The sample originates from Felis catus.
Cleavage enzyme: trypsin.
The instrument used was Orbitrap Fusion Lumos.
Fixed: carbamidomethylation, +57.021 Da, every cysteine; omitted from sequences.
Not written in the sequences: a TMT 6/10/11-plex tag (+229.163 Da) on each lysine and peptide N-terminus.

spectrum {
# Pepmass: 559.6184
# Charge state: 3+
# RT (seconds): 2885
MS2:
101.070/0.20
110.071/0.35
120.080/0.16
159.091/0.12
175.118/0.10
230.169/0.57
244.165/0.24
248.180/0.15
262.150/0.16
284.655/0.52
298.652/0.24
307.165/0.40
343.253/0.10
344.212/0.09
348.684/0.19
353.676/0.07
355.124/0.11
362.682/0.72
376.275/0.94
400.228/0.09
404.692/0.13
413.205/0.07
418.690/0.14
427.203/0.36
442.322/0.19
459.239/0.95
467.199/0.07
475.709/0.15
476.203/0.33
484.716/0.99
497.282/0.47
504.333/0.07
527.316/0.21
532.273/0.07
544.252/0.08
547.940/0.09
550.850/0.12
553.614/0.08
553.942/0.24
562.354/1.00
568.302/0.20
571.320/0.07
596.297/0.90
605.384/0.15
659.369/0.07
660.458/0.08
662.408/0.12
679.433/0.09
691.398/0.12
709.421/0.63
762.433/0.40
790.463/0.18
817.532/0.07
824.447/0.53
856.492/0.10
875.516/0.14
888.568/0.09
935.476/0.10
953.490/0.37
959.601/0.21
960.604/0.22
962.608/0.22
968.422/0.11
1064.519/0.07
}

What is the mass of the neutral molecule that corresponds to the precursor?
1675.833 Da [(m/z − 1.00728) × 3].

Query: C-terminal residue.
K, lysine.

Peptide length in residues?
Length: 9 residues.

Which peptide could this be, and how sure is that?
NDHQEDFWK
How sure: 0.99

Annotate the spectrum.
immonium Q = 101.07, immonium H = 110.07, immonium F = 120.08, immonium W = 159.09, cleaved tag = 230.17, b3++ = 298.65, b1+ = 344.21, b4-H2O++ = 353.68, b4++ = 362.68, y1+ = 376.28, b5-NH3++ = 418.69, b5++ = 427.20, b2+ = 459.24, b6-H2O++ = 475.71, b6-NH3++ = 476.20, b6++ = 484.72, y6-H2O++ = 532.27, precursor-H2O+++ = 553.61, precursor-NH3+++ = 553.94, y2+ = 562.35, a3+ = 568.30, b3+ = 596.30, y3+ = 709.42, y4+ = 824.45, y5-H2O+ = 935.48, y5+ = 953.49, b6+ = 968.42, y6-NH3+ = 1064.52

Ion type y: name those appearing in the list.
y1, y2, y3, y4 and y5.

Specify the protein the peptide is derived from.
Peptidase M1 leukotriene A4 hydrolase/aminopeptidase C-terminal domain-containing protein (RNPEP, A0ABI7YND1), residues 582 to 590.

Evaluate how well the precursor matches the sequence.
The calculated value is m/z 559.6193, and the resulting error is -1.6 ppm.

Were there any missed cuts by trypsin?
No.